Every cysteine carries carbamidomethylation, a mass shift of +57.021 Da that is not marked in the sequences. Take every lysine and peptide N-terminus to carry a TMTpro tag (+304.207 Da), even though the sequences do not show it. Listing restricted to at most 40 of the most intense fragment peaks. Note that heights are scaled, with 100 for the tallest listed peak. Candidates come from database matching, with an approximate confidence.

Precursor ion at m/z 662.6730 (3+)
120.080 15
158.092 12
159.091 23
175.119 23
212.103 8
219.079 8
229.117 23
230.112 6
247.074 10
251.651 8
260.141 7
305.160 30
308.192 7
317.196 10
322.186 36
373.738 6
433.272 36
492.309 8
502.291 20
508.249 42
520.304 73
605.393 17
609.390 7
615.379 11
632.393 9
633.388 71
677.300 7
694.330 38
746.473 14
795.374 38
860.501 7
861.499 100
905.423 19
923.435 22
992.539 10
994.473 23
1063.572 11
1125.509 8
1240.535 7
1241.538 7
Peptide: QSLLDMAQTWGEFR
Confidence: very strong
Alternatives: -
Modifications: only the fixed ones
Monoisotopic mass: 1985.0001 Da
Error: -1.5 ppm
Intensity explained: 93%
Bond coverage: 12 of 13
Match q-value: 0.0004
Protein: Branched-chain-amino-acid aminotransferase, mitochondrial (BCAT2, O15382)
Neutral mass: 1984.997 Da
Ions assigned: [(861.499, "b(5)"), (520.304, "b(2)"), (633.388, "b(3)"), (508.249, "y(4)"), (795.374, "y(6)"), (694.330, "y(5)"), (433.272, "b(1)"), (322.186, "y(2)"), (305.160, "y(2)-NH3"), (175.119, "y(1)"), (229.117, "internal LD"), (994.473, "y(8)"), (159.091, "immonium W"), (923.435, "y(7)"), (502.291, "b(2)-H2O"), (905.423, "y(7)-H2O"), (605.393, "a(3)"), (120.080, "immonium F"), (746.473, "b(4)"), (158.092, "y(1)-NH3"), (1063.572, "b(7)"), (615.379, "b(3)-H2O"), (992.539, "b(6)"), (247.074, "internal DM"), (219.079, "internal DM-CO"), (492.309, "a(2)"), (1125.509, "y(9)"), (212.103, "internal QT-H2O"), (1241.538, "y(10) isotope"), (677.300, "y(5)-NH3"), (1240.535, "y(10)"), (230.112, "internal QT")]

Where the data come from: Sample species: Homo sapiens. Sample details: run type: fraction series; material: spinal cord tissue; extract: high-pH reversed-phase peptide fraction; fraction: 05. Digestion of the proteins employed trypsin. Mass spectrometer: Orbitrap Astral. Fragmentation method: HCD.